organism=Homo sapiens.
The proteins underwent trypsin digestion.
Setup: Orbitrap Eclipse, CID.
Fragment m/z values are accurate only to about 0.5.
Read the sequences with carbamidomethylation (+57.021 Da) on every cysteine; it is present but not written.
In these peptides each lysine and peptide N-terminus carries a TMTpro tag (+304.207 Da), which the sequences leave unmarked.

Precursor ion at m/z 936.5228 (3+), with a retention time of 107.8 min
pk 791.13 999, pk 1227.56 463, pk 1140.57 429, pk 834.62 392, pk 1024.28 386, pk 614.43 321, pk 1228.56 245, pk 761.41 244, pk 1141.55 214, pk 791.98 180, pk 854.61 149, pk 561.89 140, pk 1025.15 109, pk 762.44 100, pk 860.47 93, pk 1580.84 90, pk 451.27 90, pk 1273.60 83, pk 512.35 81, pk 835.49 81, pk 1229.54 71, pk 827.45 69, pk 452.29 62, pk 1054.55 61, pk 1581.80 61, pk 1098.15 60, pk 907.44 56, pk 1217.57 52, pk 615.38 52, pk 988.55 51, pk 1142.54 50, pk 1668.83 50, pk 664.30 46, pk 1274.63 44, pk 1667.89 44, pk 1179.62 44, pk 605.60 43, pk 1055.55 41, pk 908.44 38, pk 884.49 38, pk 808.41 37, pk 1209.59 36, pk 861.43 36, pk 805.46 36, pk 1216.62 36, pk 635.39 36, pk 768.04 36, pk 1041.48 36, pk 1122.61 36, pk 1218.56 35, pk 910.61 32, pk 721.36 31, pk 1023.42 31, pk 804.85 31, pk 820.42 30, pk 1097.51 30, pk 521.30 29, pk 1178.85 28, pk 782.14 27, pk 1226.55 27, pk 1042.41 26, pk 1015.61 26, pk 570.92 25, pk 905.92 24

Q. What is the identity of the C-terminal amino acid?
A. K, that is, lysine.

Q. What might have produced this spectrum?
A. FPDYLTVSPPIGDLQVFYK
Confidence: very high

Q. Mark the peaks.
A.
m/z 451.27: y1
m/z 614.43: y2
m/z 761.41: y3
m/z 860.47: y4
m/z 988.55: y5
m/z 1216.62: y7
m/z 1273.60: y8
m/z 1580.84: y11
m/z 791.13: y11 2+
m/z 1667.89: y12
m/z 834.62: y12 2+
m/z 664.30: b3
m/z 827.45: b4
m/z 1041.48: b6
m/z 1140.57: b7
m/z 1227.56: b8
m/z 768.04: b11 2+
m/z 910.61: b14 2+
m/z 1024.28: b16 2+
m/z 1097.51: b17 2+
m/z 1122.61: b7-H2O
m/z 1209.59: b8-H2O
m/z 521.30: a2
m/z 615.38: y2 iso1
m/z 762.44: y3 iso1
m/z 861.43: y4 iso1
m/z 1042.41: b6 iso1
m/z 1141.55: b7 iso1
m/z 1228.56: b8 iso1
m/z 1274.63: y8 iso1
m/z 1581.80: y11 iso1
m/z 1668.83: y12 iso1

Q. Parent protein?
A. Arginine--tRNA ligase, cytoplasmic (RARS1, P54136), residues 256 to 274.

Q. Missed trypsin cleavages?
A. No site was missed.

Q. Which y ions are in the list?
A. y1, y2, y3, y4, y5, y7, y8, y11 and y12.